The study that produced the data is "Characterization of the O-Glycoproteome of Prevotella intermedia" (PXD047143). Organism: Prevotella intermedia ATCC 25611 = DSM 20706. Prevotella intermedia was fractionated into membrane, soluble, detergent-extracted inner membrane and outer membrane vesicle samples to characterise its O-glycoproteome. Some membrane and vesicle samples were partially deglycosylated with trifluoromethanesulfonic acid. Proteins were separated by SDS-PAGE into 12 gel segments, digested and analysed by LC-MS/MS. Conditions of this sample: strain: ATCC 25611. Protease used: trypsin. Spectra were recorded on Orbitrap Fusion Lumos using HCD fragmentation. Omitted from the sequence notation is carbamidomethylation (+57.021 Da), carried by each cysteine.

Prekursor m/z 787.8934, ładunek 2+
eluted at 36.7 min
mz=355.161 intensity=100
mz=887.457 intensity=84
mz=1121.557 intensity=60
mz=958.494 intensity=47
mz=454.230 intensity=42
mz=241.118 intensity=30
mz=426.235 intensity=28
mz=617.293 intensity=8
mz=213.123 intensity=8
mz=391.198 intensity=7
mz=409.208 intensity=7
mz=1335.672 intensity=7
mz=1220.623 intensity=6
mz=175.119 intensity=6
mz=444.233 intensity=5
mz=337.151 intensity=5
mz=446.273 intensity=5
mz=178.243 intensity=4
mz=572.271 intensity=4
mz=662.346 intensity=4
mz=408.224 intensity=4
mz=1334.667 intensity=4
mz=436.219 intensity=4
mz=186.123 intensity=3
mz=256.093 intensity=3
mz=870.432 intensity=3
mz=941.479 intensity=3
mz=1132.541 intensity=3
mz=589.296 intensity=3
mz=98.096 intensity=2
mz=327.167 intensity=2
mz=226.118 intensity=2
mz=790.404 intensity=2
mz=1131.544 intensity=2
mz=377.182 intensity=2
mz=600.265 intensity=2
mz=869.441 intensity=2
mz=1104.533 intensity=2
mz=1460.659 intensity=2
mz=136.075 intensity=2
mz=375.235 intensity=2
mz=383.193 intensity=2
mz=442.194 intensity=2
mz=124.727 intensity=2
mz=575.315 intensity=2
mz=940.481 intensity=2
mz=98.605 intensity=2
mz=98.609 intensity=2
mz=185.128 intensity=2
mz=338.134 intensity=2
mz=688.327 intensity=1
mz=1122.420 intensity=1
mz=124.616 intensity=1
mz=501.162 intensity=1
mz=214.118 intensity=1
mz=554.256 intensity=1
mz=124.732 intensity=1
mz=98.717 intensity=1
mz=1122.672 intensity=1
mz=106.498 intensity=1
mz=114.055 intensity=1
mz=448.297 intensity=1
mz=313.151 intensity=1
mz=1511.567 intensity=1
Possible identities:
1) [Delta:H(2)C(2)]-VDNVYAPQSEASLR (leaning)
Measured neutral mass: 1573.772 Da
Ions assigned: 355.161 b3 | 887.457 y8 | 1121.557 y10 | 958.494 y9 | 454.230 b4 | 241.118 b2 | 426.235 a4 | 617.293 b5 | 213.123 a2 | 1220.623 y11 | 175.119 y1 | 444.233 y8 2+ | 337.151 b3-H2O | 446.273 y4 | 662.346 y6 | 1334.667 y12 | 436.219 b4-H2O | 186.123 int. NV-CO | 870.432 y8-NH3 | 589.296 a5 | 98.096 a1 | 327.167 a3 | 226.118 int. PQ | 790.404 y7 | 377.182 int. NVY | 600.265 b5-NH3 | 869.441 y8-H2O | 1104.533 y10-NH3 | 136.075 immonium Y | 375.235 y3 | 442.194 int. PQSE | 575.315 y5 | 940.481 y9-H2O | 338.134 b3-NH3 | 688.327 b6 | 214.118 int. NV | 313.151 int. PQS